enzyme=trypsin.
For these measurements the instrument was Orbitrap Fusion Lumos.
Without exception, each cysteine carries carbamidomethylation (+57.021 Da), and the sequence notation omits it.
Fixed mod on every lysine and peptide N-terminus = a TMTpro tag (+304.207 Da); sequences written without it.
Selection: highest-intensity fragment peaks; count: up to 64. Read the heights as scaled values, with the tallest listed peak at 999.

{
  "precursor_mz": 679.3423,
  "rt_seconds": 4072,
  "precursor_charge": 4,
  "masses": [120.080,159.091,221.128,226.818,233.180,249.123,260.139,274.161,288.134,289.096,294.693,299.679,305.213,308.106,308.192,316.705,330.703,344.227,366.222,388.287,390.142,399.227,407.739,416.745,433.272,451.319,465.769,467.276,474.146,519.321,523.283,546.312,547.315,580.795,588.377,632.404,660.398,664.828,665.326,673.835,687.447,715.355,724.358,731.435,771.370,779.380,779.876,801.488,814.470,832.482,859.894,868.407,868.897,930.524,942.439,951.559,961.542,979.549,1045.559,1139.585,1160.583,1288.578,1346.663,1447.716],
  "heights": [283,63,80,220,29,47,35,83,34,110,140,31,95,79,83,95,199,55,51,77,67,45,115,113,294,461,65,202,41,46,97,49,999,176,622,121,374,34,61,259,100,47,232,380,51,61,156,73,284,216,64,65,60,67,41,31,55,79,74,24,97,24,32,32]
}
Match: QNLATFCQTWDDENVHK
Assignment confidence: 99%
Calculated mass: 2713.3415 Da; Precursor error: -0.5 ppm; Bonds covered: 16 of 16; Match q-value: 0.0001; Stretches of unproven order: none
Fragment matches: immonium F at 120.080, immonium W at 159.091, internal-TF-CO at 221.128, internal-TF at 249.123, internal-TW-CO at 260.139, internal-TW at 288.134, internal-CQ at 289.096, y_2 2+ at 294.693, whole tag at 305.213, internal-FC at 308.106, y_3 2+ at 344.227, internal-CQT at 390.142, b_1 at 433.272, y_1 at 451.319, y_5 2+ at 465.769, internal-DDEN at 474.146, a_2 at 519.321, y_6 2+ at 523.283, b_2 at 547.315, y_7 2+ at 580.795, y_2 at 588.377, a_3 at 632.404, b_3 at 660.398, y_8-H2O 2+ at 664.828, y_8-NH3 2+ at 665.326, y_8 2+ at 673.835, y_3 at 687.447, y_9-H2O 2+ at 715.355, y_9 2+ at 724.358, b_4 at 731.435, y_10-H2O 2+ at 779.380, y_10-NH3 2+ at 779.876, y_4 at 801.488, b_5-H2O at 814.470, b_5 at 832.482, y_11-NH3 2+ at 859.894, y_11 2+ at 868.407, y_5 at 930.524, a_6 at 951.559, b_6-H2O at 961.542, b_6 at 979.549, y_6 at 1045.559, b_7 at 1139.585, y_7 at 1160.583, y_8 at 1346.663, y_9 at 1447.716